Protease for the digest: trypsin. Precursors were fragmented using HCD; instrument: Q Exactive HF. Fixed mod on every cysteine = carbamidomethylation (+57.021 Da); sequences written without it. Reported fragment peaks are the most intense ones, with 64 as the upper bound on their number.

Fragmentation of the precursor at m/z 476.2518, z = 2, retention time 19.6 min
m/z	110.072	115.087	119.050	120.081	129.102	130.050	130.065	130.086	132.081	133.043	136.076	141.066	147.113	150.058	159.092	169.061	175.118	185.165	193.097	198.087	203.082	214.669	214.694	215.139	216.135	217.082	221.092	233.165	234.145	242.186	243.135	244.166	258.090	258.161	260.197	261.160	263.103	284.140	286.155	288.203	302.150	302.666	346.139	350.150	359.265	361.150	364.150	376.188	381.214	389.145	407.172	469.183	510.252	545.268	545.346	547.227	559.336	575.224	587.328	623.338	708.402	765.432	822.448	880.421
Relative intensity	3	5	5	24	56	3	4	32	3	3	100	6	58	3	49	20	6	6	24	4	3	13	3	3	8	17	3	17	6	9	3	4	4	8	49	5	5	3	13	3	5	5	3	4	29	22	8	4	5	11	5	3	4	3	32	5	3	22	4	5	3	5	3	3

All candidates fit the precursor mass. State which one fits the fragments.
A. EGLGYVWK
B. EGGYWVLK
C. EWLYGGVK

The answer is B. b and y ions matched in the spectrum: 3 for A, 7 for B and 2 for C.

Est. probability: 0.99
Interpreted peaks: y1-H2O 129.102, y1-NH3 130.086, Y immonium 136.076, y1 147.113, W immonium 159.092, b2-H2O 169.061, int GY-CO 193.097, int GY 221.092, y2-H2O 242.186, int WV-CO 258.161, y2 260.197, int WV 286.155, int YW 350.150, y3 359.265, b4-H2O 389.145, int GYW 407.172, y4 545.346, b5-H2O 575.224, y5 708.402, y6 765.432, y7 822.448